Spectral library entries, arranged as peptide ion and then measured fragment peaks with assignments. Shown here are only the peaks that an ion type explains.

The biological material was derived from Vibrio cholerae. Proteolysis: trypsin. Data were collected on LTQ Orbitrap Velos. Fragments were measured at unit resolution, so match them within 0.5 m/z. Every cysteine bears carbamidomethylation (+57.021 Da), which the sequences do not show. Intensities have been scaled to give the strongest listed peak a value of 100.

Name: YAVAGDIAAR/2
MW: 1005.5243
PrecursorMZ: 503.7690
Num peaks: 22
206.98 29 a2
234.98 52 b2
246.05 7 y2
317.06 10 y3
334.06 45 b3
377.10 10 a4
386.74 45 y8++
405.09 38 b4
406.07 7 b4 M+1
430.16 13 y4
462.16 6 b5
494.76 62 prec-H2O++
545.21 9 y5
577.17 6 b6
602.26 81 y6
603.19 21 y6 M+1
673.27 100 y7
674.24 29 y7 M+1
690.24 8 b7
761.25 9 b8
772.33 84 y8
773.32 27 y8 M+1
How sure: very high

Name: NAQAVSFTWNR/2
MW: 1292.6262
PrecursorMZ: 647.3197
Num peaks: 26
289.20 8 y2
314.05 20 b3
367.99 6 b4-NH3
385.04 26 b4
467.07 26 b5-NH3
475.14 20 y3
484.17 48 b5
485.30 9 b5 M+1
554.57 39 y9++
571.20 20 b6
576.22 36 y4
577.38 9 y4 M+1
638.30 36 prec-H2O++
700.18 9 b7-H2O
718.40 7 b7
723.22 30 y5
724.20 11 y5 M+1
810.28 100 y6
811.22 40 y6 M+1
819.22 11 b8
909.34 41 y7
910.37 19 y7 M+1
980.41 44 y8
981.43 20 y8 M+1
1005.33 6 b9
1108.47 7 y9
How sure: very high

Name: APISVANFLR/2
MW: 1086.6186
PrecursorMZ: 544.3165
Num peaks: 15
282.23 13 b3
369.23 12 b4
435.12 8 y3
450.17 34 b5-H2O
460.46 22 y8++
468.14 20 b5
508.88 64 y9++
535.26 100 prec-H2O++
620.26 82 y5
621.24 28 y5 M+1
719.34 26 y6
806.39 66 y7
807.32 33 y7 M+1
919.47 27 y8
920.62 9 y8 M+1
How sure: very high